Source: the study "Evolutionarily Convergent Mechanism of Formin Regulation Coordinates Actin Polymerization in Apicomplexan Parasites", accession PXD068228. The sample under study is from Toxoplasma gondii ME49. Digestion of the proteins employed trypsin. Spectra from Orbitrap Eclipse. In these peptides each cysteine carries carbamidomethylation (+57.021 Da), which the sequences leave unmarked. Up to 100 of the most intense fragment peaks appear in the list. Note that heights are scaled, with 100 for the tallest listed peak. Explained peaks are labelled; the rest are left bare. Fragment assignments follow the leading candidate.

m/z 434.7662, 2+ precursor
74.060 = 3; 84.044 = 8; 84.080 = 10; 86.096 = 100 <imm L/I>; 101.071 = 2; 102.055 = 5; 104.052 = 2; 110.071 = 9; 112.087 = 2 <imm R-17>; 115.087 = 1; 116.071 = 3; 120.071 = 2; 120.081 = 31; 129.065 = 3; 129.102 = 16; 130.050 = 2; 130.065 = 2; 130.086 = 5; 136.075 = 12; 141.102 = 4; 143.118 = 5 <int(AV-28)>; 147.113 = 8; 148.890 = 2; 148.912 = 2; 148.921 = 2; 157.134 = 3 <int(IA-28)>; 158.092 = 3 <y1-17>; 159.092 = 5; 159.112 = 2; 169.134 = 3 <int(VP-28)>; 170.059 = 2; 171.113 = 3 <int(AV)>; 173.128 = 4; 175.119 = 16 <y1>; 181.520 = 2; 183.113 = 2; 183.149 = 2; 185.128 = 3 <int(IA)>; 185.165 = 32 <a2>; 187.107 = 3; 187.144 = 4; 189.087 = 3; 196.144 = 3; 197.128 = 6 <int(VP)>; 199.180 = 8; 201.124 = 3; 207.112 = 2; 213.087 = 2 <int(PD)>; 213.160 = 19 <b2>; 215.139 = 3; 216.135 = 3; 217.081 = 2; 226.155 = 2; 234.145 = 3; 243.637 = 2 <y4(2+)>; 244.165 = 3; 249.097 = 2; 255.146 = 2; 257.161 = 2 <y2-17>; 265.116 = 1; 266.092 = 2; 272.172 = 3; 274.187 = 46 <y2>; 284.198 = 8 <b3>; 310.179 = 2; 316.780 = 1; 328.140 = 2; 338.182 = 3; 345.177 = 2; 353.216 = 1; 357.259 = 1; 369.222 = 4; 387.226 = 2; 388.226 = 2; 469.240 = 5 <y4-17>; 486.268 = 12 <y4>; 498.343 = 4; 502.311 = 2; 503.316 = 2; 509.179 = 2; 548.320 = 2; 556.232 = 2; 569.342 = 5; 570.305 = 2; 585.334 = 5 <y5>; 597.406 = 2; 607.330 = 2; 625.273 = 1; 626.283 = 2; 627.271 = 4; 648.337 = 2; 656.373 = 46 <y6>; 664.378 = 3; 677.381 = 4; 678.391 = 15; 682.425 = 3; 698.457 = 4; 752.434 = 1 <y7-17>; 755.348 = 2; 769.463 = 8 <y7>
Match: VIAVPDVR, 0.99
PTMs: none
Molecular formula: C39H69N11O11
Calculated mass: 867.5178 Da
Bonds covered: 6 of 7